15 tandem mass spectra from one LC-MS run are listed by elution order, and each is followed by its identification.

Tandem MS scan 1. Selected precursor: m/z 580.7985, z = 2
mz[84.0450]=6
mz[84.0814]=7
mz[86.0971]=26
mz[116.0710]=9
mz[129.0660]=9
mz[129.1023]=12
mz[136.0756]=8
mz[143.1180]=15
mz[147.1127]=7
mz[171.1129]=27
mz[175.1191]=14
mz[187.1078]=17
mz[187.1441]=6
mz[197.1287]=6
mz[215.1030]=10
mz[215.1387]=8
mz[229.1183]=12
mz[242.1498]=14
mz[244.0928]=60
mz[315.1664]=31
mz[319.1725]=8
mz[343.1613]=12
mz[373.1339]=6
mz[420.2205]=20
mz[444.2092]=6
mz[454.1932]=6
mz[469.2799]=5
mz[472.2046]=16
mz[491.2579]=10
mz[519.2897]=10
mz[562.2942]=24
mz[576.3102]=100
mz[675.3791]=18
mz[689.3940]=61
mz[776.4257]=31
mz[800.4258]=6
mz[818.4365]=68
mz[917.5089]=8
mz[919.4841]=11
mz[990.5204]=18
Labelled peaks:
m/z 576.3102: y6
m/z 818.4365: y8
m/z 689.3940: y7
m/z 244.0928: b3
m/z 315.1664: a4
m/z 171.1129: int. IG
m/z 86.0971: immonium L/I
m/z 420.2205: y4
m/z 187.1078: int. DV-CO
m/z 472.2046: b5
m/z 143.1180: int. IG-CO
m/z 175.1191: y1
m/z 229.1183: int. VE
m/z 343.1613: b4
m/z 215.1030: int. DV
m/z 519.2897: y5
m/z 129.0660: b2
m/z 917.5089: y9
m/z 319.1725: y3
m/z 800.4258: y8-H2O
m/z 444.2092: a5
m/z 84.0450: immonium E-H2O
m/z 454.1932: b5-H2O
Peptide call: AGDVEIGVTGSR (confident, 99%)
Calculated monoisotopic mass: 1159.5833 Da; Precursor neutral mass: 1159.582 Da; Order not fixed by the main ion series: A1-G2, G10-S11

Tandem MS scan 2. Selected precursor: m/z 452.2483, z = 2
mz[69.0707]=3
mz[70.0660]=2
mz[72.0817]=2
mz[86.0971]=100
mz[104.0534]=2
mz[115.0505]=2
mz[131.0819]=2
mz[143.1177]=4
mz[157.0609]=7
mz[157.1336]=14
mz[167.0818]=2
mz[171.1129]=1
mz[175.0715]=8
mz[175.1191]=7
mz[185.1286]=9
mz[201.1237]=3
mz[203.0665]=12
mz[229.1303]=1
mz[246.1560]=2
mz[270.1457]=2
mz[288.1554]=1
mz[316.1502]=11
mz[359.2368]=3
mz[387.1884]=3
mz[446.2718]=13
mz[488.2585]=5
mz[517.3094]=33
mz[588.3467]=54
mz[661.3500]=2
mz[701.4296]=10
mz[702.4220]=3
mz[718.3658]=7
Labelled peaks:
m/z 86.0971: immonium L/I
m/z 588.3467: y6
m/z 517.3094: y5
m/z 157.1336: int. IA-CO
m/z 446.2718: y4
m/z 203.0665: b2
m/z 316.1502: b3
m/z 701.4296: y7
m/z 185.1286: int. IA
m/z 175.0715: a2
m/z 175.1191: y1
m/z 359.2368: y3
m/z 201.1237: int. SL
m/z 387.1884: b4
m/z 246.1560: y2
m/z 229.1303: y2-NH3
m/z 288.1554: a3
Peptide call: SDIAASLAR (confident, 99%)
Calculated monoisotopic mass: 902.4821 Da; Precursor neutral mass: 902.482 Da; Order not fixed by the main ion series: S1-D2

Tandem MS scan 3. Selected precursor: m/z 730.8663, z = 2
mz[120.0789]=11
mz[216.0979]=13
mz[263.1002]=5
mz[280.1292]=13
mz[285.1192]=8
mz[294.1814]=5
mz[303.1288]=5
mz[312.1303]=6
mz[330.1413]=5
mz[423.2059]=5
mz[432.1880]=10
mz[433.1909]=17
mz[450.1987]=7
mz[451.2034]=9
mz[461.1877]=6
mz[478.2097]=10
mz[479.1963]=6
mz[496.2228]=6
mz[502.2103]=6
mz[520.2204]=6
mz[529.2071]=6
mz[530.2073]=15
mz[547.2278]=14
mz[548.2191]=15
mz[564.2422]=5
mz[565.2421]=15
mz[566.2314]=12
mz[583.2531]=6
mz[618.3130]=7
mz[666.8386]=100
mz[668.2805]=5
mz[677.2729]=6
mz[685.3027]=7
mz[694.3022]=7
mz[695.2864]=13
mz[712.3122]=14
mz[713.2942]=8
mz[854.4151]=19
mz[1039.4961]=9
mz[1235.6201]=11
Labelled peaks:
m/z 666.8386: y12++
m/z 854.4151: y7
m/z 1235.6201: y11
m/z 1039.4961: y9
m/z 618.3130: y11++
m/z 294.1814: int. PPV
Peptide call: GAPPVNAPYAGYQR (probable, 90%)
Calculated monoisotopic mass: 1459.7208 Da; Precursor neutral mass: 1459.718 Da; Order not fixed by the main ion series: G1-A2, P4-V5, N6-A7, P8-R14

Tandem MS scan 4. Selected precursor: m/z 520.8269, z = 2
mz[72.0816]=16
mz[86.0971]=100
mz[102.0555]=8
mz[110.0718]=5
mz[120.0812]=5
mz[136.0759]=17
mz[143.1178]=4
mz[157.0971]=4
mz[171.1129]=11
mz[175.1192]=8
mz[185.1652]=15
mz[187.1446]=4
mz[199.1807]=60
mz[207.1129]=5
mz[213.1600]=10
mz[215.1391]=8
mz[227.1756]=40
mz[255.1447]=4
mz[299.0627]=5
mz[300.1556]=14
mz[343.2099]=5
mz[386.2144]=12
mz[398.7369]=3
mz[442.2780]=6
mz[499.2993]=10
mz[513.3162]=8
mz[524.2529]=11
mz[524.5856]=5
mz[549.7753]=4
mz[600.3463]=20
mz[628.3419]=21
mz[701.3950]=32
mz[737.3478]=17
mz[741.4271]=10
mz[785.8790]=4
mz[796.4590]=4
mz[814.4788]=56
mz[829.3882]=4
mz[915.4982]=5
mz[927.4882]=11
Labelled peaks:
m/z 86.0971: immonium L/I
m/z 199.1807: a2
m/z 814.4788: y8
m/z 227.1756: b2
m/z 701.3950: y7
m/z 600.3463: y6
m/z 72.0816: immonium V
m/z 171.1129: int. AV
m/z 175.1192: y1
m/z 215.1391: int. LT
m/z 513.3162: y5
m/z 442.2780: y4
m/z 343.2099: y3
m/z 255.1447: y2-NH3
m/z 143.1178: int. AV-CO
m/z 187.1446: int. LT-CO
m/z 398.7369: y8-H2O++
Peptide call: IILTSAVAPR (confident, 99%)
Calculated monoisotopic mass: 1039.6390 Da; Precursor neutral mass: 1039.639 Da; Order not fixed by the main ion series: A8-P9

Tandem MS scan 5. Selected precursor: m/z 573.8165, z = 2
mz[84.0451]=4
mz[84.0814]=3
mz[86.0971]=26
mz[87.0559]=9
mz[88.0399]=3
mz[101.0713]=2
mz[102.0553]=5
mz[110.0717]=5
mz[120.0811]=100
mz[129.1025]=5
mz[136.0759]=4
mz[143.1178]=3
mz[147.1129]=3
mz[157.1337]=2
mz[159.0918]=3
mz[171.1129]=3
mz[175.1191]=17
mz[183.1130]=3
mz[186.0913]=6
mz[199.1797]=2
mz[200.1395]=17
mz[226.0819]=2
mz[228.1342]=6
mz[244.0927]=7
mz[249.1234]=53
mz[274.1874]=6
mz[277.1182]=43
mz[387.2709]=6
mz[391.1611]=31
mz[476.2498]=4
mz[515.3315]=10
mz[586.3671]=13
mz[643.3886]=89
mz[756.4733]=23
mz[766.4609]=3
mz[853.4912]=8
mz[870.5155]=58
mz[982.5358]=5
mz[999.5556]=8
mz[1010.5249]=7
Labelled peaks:
m/z 120.0811: immonium F
m/z 643.3886: y6
m/z 870.5155: y8
m/z 249.1234: a2
m/z 277.1182: b2
m/z 391.1611: b3
m/z 86.0971: immonium L/I
m/z 756.4733: y7
m/z 175.1191: y1
m/z 200.1395: int. NL-CO
m/z 586.3671: y5
m/z 515.3315: y4
m/z 87.0559: immonium N
m/z 999.5556: y9
m/z 853.4912: y8-NH3
m/z 244.0927: int. EN
m/z 387.2709: y3
m/z 274.1874: y2
m/z 228.1342: int. NL
m/z 982.5358: y9-NH3
m/z 102.0553: immonium E
m/z 84.0451: immonium E-H2O
m/z 171.1129: int. LG
m/z 143.1178: int. LG-CO
m/z 101.0713: immonium Q
m/z 226.0819: int. EN-H2O
Peptide call: FENLGAQLVR (confident, 99%)
Calculated monoisotopic mass: 1145.6193 Da; Precursor neutral mass: 1145.618 Da; Order not fixed by the main ion series: none

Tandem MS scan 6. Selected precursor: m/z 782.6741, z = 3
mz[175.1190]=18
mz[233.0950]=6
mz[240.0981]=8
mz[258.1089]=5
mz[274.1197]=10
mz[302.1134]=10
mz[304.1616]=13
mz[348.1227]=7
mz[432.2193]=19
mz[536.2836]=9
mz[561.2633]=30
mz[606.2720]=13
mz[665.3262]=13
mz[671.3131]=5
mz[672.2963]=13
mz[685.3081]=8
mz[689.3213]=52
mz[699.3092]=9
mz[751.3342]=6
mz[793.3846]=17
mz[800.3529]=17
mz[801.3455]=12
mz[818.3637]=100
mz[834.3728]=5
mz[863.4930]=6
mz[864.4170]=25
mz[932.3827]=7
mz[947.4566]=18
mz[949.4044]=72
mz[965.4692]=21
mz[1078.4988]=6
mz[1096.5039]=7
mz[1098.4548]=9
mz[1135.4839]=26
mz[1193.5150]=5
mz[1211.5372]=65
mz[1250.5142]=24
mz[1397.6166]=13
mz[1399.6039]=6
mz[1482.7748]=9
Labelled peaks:
m/z 818.3637: y6
m/z 949.4044: y7
m/z 1211.5372: b12
m/z 689.3213: y5
m/z 561.2633: y4
m/z 1135.4839: y8
m/z 864.4170: b9
m/z 1250.5142: y9
m/z 965.4692: b10
m/z 432.2193: y3
m/z 947.4566: b10-H2O
m/z 175.1190: y1
m/z 793.3846: b8
m/z 800.3529: y6-H2O
m/z 672.2963: y5-NH3
m/z 1397.6166: b13
m/z 606.2720: b12++
m/z 665.3262: b6
m/z 304.1616: y2
m/z 801.3455: y6-NH3
m/z 302.1134: int. DW
m/z 274.1197: int. DW-CO
m/z 536.2836: b5
m/z 699.3092: b13++
m/z 240.0981: int. EQ-H2O
m/z 348.1227: int. TMD
m/z 1096.5039: b11
m/z 932.3827: y7-NH3
m/z 1078.4988: b11-H2O
m/z 233.0950: int. TM
m/z 1193.5150: b12-H2O
m/z 671.3131: y5-H2O
m/z 258.1089: int. EQ
Peptide call: IGEVHEGAATMDWMEQEQER (confident, 99%)
Calculated monoisotopic mass: 2345.0052 Da; Precursor neutral mass: 2345.000 Da; Order not fixed by the main ion series: I1-H5, G7-A8

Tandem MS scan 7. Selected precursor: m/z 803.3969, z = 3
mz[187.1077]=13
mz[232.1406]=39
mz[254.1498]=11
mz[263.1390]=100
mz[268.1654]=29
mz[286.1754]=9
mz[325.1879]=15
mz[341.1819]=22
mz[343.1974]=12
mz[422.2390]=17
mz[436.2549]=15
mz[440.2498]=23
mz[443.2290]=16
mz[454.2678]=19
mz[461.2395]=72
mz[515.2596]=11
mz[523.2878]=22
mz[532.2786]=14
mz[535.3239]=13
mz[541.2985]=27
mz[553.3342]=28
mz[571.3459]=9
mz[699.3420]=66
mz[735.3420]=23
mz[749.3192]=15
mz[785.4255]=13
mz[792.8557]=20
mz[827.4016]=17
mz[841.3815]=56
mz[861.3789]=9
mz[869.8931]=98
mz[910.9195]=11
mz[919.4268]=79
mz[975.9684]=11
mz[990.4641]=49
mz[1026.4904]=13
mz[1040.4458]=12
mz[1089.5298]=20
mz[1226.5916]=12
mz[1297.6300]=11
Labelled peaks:
m/z 263.1390: int. VY
m/z 869.8931: y17++
m/z 919.4268: y18++
m/z 699.3420: y7
m/z 841.3815: y16++
m/z 990.4641: y9
m/z 232.1406: y2
m/z 553.3342: b6-H2O
m/z 440.2498: b5-H2O
m/z 735.3420: y14++
m/z 792.8557: y15++
m/z 1089.5298: y10
m/z 827.4016: y8
m/z 1026.4904: y20++
m/z 1226.5916: y11
m/z 975.9684: y19++
m/z 515.2596: y5
m/z 254.1498: int. VGP
m/z 910.9195: y18-NH3++
m/z 1297.6300: y12
m/z 861.3789: y17-NH3++
m/z 571.3459: b6
Peptide call: VGVTTIVGPDGDAHVYQPSPADGR (confident, 99%)
Calculated monoisotopic mass: 2407.1768 Da; Precursor neutral mass: 2407.169 Da; Order not fixed by the main ion series: V1-T4, G11-D12, P18-S19, P20-D22, G23-R24

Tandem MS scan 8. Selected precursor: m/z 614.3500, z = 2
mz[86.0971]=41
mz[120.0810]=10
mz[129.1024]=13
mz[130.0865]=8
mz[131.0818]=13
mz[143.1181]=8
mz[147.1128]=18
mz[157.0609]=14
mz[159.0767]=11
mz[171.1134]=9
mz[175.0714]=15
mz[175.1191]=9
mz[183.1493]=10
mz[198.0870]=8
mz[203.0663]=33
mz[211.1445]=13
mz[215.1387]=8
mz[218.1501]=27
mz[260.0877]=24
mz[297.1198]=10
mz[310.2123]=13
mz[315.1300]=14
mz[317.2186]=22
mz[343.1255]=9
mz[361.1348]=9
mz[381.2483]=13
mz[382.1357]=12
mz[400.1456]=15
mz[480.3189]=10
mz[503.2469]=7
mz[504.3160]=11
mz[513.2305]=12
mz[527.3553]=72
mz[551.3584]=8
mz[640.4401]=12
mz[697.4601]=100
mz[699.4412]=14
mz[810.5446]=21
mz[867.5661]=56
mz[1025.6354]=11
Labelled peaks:
m/z 697.4601: y7
m/z 527.3553: y5
m/z 867.5661: y9
m/z 86.0971: immonium L/I
m/z 203.0663: b2
m/z 218.1501: y2
m/z 260.0877: b3
m/z 317.2186: y3
m/z 810.5446: y8
m/z 147.1128: y1
m/z 400.1456: b5-H2O
m/z 175.0714: a2
m/z 129.1024: y1-H2O
m/z 131.0818: int. GT-CO
m/z 381.2483: int. LGLP
m/z 211.1445: int. LP
m/z 310.2123: int. PIV
m/z 513.2305: b6-H2O
m/z 640.4401: y6
m/z 1025.6354: y11
m/z 159.0767: int. GT
m/z 504.3160: y11-H2O++
m/z 183.1493: int. LP-CO
m/z 343.1255: b4-H2O
m/z 361.1348: b4
m/z 171.1134: int. GL
m/z 143.1181: int. GL-CO
m/z 130.0865: y1-NH3
Peptide call: SDGTGLGLPIVAK (confident, 99%)
Calculated monoisotopic mass: 1226.6871 Da; Precursor neutral mass: 1226.685 Da; Order not fixed by the main ion series: S1-D2, P9-I10

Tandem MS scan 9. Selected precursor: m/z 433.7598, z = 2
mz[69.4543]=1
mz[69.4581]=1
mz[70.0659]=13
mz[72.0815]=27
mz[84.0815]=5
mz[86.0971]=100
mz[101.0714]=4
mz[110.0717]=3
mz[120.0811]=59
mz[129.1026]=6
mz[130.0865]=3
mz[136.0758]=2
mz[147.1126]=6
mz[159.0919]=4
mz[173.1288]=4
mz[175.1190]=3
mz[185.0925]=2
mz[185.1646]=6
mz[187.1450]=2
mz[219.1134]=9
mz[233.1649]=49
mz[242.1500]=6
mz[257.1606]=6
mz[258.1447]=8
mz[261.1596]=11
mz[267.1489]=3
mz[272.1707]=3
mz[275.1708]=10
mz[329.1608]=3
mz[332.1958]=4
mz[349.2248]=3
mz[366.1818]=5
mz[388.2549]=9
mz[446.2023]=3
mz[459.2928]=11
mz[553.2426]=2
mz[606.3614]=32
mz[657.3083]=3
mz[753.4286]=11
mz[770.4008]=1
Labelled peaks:
m/z 86.0971: immonium L/I
m/z 120.0811: immonium F
m/z 233.1649: a2
m/z 606.3614: y5
m/z 261.1596: b2
m/z 753.4286: y6
m/z 459.2928: y4
m/z 275.1708: y2
m/z 388.2549: y3
m/z 219.1134: int. FA
m/z 258.1447: y2-NH3
m/z 257.1606: y2-H2O
m/z 147.1126: y1
m/z 129.1026: y1-H2O
m/z 242.1500: int. LQ
m/z 84.0815: immonium K-NH3
m/z 366.1818: int. FFA
m/z 332.1958: int. FAL
m/z 101.0714: immonium Q
m/z 130.0865: y1-NH3
Peptide call: LFFALQK (confident, 99%)
Calculated monoisotopic mass: 865.5062 Da; Precursor neutral mass: 865.505 Da; Order not fixed by the main ion series: none

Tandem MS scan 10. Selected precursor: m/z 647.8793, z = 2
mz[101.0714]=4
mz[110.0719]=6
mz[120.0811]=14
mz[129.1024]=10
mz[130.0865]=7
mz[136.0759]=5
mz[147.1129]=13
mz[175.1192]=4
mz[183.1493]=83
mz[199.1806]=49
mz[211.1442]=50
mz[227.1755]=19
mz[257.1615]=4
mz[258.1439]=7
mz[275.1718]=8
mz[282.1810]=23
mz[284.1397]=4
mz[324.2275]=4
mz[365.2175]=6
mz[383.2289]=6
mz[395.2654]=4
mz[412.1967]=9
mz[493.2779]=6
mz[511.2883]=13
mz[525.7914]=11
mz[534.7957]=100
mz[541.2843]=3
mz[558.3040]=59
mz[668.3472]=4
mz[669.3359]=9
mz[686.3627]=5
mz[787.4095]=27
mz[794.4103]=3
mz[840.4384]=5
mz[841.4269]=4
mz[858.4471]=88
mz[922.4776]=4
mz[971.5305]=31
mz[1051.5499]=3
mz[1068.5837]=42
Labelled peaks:
m/z 534.7957: y9++
m/z 858.4471: y7
m/z 183.1493: int. LP-CO
m/z 558.3040: y4
m/z 211.1442: int. LP
m/z 199.1806: a2
m/z 1068.5837: y9
m/z 971.5305: y8
m/z 787.4095: y6
m/z 282.1810: int. PLA
m/z 227.1755: b2
m/z 511.2883: int. PLATQ
m/z 147.1129: y1
m/z 525.7914: y9-H2O++
m/z 129.1024: y1-H2O
m/z 412.1967: int. QPW
m/z 669.3359: y5-NH3
m/z 275.1718: y2
m/z 130.0865: y1-NH3
m/z 258.1439: y2-NH3
m/z 383.2289: int. PLAT
m/z 840.4384: y7-H2O
m/z 686.3627: y5
m/z 257.1615: y2-H2O
m/z 395.2654: int. LPLA
m/z 841.4269: y7-NH3
m/z 324.2275: b3
m/z 284.1397: int. PW
m/z 101.0714: immonium Q
m/z 1051.5499: y9-NH3
Peptide call: LLPLATQPWQK (confident, 99%)
Calculated monoisotopic mass: 1293.7445 Da; Precursor neutral mass: 1293.744 Da; Order not fixed by the main ion series: P8-W9

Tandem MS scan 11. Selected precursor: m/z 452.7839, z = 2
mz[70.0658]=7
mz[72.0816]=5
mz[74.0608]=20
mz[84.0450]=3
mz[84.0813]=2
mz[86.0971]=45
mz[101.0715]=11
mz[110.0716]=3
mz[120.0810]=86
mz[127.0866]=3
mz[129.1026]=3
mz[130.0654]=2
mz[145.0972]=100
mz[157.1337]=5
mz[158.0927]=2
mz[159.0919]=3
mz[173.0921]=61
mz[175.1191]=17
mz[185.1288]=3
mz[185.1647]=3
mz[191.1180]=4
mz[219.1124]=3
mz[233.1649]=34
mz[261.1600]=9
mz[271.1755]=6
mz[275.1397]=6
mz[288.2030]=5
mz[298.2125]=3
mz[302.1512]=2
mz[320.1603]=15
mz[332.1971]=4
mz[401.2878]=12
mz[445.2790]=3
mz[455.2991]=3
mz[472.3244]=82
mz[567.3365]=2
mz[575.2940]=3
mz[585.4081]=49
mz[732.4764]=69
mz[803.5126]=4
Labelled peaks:
m/z 145.0972: a2
m/z 120.0810: immonium F
m/z 472.3244: y4
m/z 732.4764: y6
m/z 173.0921: b2
m/z 585.4081: y5
m/z 86.0971: immonium L/I
m/z 233.1649: int. FI-CO
m/z 74.0608: a1
m/z 175.1191: y1
m/z 320.1603: b3
m/z 401.2878: y3
m/z 261.1600: int. FI
m/z 271.1755: y2-NH3
m/z 157.1337: int. IA-CO
m/z 288.2030: y2
m/z 803.5126: y7
m/z 332.1971: int. AFI
m/z 191.1180: int. AF-CO
m/z 185.1288: int. IA
m/z 219.1124: int. AF
m/z 445.2790: int. FIAL
m/z 455.2991: y4-NH3
m/z 298.2125: int. IAL
m/z 158.0927: y1-NH3
m/z 302.1512: b3-H2O
Peptide call: TAFIALIR (confident, 99%)
Calculated monoisotopic mass: 903.5542 Da; Precursor neutral mass: 903.553 Da; Order not fixed by the main ion series: none

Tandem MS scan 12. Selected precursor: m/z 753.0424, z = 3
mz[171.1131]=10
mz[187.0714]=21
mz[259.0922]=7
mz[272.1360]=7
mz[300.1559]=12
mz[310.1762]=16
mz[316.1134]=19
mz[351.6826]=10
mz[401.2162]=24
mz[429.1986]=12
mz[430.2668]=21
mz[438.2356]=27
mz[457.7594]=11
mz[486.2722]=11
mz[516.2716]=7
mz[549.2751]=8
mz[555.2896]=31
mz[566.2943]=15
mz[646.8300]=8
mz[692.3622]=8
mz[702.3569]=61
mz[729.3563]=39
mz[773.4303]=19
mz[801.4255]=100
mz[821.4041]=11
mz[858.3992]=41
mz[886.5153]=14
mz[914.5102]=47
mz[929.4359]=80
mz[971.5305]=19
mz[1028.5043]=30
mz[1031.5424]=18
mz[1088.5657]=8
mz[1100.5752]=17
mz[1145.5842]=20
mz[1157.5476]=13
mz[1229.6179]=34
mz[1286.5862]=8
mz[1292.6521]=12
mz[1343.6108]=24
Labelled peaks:
m/z 801.4255: b7
m/z 929.4359: y8
m/z 702.3569: b6
m/z 914.5102: b8
m/z 858.3992: y7
m/z 729.3563: y6
m/z 1229.6179: b11
m/z 555.2896: b5
m/z 1028.5043: y9
m/z 438.2356: y4
m/z 1343.6108: y12
m/z 401.2162: b7++
m/z 187.0714: int. GE
m/z 773.4303: a7
m/z 971.5305: b9
m/z 316.1134: int. GEE
m/z 1100.5752: b10
m/z 310.1762: y2
m/z 566.2943: y5
m/z 886.5153: a8
m/z 1157.5476: y10
m/z 300.1559: int. IGE
m/z 429.1986: int. IGEE
m/z 486.2722: b9++
m/z 457.7594: b8++
m/z 171.1131: int. IG
m/z 351.6826: b6++
m/z 1286.5862: y11
m/z 272.1360: b2
m/z 259.0922: int. EE
Peptide call: RDPSVFVIGEEVAEYQGAYK (confident, 99%)
Calculated monoisotopic mass: 2256.1063 Da; Precursor neutral mass: 2256.105 Da; Order not fixed by the main ion series: R1-D2, P3-V5, G17-A18, Y19-K20

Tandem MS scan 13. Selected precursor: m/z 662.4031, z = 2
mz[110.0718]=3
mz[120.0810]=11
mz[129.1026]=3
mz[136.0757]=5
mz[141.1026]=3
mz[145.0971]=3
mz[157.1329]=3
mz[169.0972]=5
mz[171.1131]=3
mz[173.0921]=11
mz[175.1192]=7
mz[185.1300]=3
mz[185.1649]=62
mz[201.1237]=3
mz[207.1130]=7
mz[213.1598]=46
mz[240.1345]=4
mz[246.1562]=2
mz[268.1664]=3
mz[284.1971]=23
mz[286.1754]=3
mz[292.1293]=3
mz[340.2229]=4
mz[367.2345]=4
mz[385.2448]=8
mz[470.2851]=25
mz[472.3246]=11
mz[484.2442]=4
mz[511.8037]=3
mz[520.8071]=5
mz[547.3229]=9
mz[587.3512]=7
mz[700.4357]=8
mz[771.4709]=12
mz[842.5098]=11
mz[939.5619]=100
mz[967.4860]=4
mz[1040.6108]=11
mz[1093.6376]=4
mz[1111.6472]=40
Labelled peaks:
m/z 939.5619: y9
m/z 185.1649: a2
m/z 213.1598: b2
m/z 1111.6472: y11
m/z 470.2851: y9++
m/z 284.1971: b3
m/z 771.4709: y7
m/z 842.5098: y8
m/z 173.0921: int. AT
m/z 472.3246: y4
m/z 1040.6108: y10
m/z 547.3229: y11-H2O++
m/z 385.2448: b4
m/z 700.4357: y6
m/z 587.3512: y5
m/z 175.1192: y1
m/z 520.8071: y10++
m/z 169.0972: int. PA
m/z 1093.6376: y11-H2O
m/z 367.2345: b4-H2O
m/z 240.1345: int. PAA
m/z 145.0971: int. AT-CO
m/z 185.1300: int. IA
m/z 141.1026: int. PA-CO
m/z 286.1754: int. IAT
m/z 268.1664: int. IAT-H2O
m/z 511.8037: y10-H2O++
m/z 157.1329: int. IA-CO
m/z 246.1562: y2
Peptide call: VIATPAALDLIAR (confident, 99%)
Calculated monoisotopic mass: 1322.7922 Da; Precursor neutral mass: 1322.792 Da; Order not fixed by the main ion series: V1-I2

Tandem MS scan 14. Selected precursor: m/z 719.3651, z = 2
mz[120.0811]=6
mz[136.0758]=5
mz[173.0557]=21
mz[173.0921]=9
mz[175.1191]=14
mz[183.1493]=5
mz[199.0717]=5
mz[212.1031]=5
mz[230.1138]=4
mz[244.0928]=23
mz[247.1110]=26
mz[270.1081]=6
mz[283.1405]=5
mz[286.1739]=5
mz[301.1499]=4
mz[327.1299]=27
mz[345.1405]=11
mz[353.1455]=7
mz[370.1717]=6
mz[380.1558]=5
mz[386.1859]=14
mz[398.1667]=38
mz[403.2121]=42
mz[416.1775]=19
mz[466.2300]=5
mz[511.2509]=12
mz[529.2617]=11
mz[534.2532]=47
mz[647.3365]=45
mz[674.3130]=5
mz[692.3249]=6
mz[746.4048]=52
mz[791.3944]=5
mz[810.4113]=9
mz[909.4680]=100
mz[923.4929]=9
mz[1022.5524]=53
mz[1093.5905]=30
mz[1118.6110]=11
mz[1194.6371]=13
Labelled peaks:
m/z 909.4680: y7
m/z 1022.5524: y8
m/z 746.4048: y6
m/z 534.2532: y4
m/z 647.3365: y5
m/z 403.2121: y3
m/z 398.1667: b5-H2O
m/z 1093.5905: y9
m/z 327.1299: b4-H2O
m/z 244.0928: b3
m/z 173.0557: b2
m/z 416.1775: b5
m/z 175.1191: y1
m/z 386.1859: y3-NH3
m/z 1194.6371: y10
m/z 511.2509: b6-H2O
m/z 529.2617: b6
m/z 345.1405: b4
m/z 173.0921: int. AT
m/z 692.3249: b7
m/z 674.3130: b7-H2O
m/z 136.0758: immonium Y
m/z 212.1031: int. GAT-H2O
m/z 791.3944: b8
m/z 286.1739: int. TAL
m/z 301.1499: int. GATA
m/z 230.1138: int. GAT
Peptide call: DGATALYVLMPMR (confident, 99%)
Calculated monoisotopic mass: 1436.7156 Da; Precursor neutral mass: 1436.716 Da; Order not fixed by the main ion series: D1-G2, P11-M12

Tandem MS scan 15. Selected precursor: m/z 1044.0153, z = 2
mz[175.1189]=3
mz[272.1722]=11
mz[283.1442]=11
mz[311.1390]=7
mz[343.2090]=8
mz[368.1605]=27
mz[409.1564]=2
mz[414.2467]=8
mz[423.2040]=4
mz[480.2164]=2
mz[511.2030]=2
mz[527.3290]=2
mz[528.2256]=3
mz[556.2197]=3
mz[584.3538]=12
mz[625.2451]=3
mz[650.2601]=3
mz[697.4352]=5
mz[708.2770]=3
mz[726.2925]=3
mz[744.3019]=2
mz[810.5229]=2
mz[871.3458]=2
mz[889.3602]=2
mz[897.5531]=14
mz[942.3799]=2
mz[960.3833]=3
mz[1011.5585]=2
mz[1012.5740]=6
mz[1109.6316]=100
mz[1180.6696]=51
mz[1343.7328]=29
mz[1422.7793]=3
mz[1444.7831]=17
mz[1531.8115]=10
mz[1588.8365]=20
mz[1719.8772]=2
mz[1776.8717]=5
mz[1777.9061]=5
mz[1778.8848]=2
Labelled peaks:
m/z 1109.6316: y11
m/z 1180.6696: y12
m/z 1343.7328: y13
m/z 368.1605: b3
m/z 1588.8365: y16
m/z 1444.7831: y14
m/z 897.5531: y9
m/z 584.3538: y6
m/z 272.1722: y2
m/z 283.1442: a2
m/z 1531.8115: y15
m/z 343.2090: y3
m/z 414.2467: y4
m/z 311.1390: b2
m/z 1012.5740: y10
m/z 697.4352: y7
m/z 960.3833: b9-H2O
m/z 175.1189: y1
m/z 726.2925: b7-H2O
m/z 556.2197: b5
m/z 528.2256: a5
m/z 625.2451: b6-H2O
m/z 1719.8772: y17
m/z 527.3290: y5
m/z 810.5229: y8
m/z 889.3602: b8-H2O
m/z 744.3019: b7
m/z 409.1564: int. YGMG
Peptide call: FYGMGSTYAPDSLLGLAAPR (confident, 99%)
Calculated monoisotopic mass: 2086.0194 Da; Precursor neutral mass: 2086.016 Da; Order not fixed by the main ion series: F1-Y2

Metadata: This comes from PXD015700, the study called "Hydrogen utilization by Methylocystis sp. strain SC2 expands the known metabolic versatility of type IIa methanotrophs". Source species: Methylocystis hydrogenophila. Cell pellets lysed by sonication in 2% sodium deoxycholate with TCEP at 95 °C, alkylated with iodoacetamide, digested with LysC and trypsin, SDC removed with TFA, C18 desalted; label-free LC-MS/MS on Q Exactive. Conditions of this sample: strain: SC2; material: cells. The enzyme used for digestion was trypsin. The instrument was Q Exactive.